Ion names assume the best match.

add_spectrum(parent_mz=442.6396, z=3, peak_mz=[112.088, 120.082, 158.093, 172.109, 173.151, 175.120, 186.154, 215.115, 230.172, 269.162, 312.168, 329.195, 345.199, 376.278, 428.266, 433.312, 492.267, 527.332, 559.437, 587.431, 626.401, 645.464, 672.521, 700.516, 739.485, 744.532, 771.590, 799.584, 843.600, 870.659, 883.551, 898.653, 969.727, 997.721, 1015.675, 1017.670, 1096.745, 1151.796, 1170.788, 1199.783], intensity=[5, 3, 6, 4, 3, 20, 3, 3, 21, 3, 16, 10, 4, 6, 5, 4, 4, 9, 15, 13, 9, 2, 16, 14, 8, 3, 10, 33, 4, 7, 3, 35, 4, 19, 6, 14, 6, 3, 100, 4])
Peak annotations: R-NH3 immonium 112.088, y(1)-NH3 158.093, y(1) 175.120, y(2)-NH3 215.115, intact tag 230.172, y(3)-NH3 312.168, y(3) 329.195, y(4) 428.266, y(5) 527.332, a(1) 559.437, b(1) 587.431, y(6) 626.401, a(2) 672.521, b(2) 700.516, y(7) 739.485, a(3) 771.590, b(3) 799.584, a(4) 870.659, b(4) 898.653, a(5) 969.727, b(5) 997.721, b(7) 1151.796
Hits:
1. (+229.16)-K(+229.16)IVVVPGR [0.99]
Modified residues: a TMT 6/10/11-plex tag on the N-terminus and a TMT 6/10/11-plex tag on K1; Molecular formula: C56[13C]8H114N14[15N]2O13; Theoretical neutral mass: 1324.8960 Da; Explained intensity: 61%; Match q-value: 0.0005; Protein: Leucine--tRNA ligase (leuS, Q0K707); Position in protein: 1330-1337; Precursor neutral mass: 1324.897 Da

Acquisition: Sample origin: Cupriavidus necator H16. The sample: strain: H16; material: cells. Proteolysis was carried out with trypsin. The peptides were measured on Q Exactive. Note that fragments of known charge are reported as if singly charged.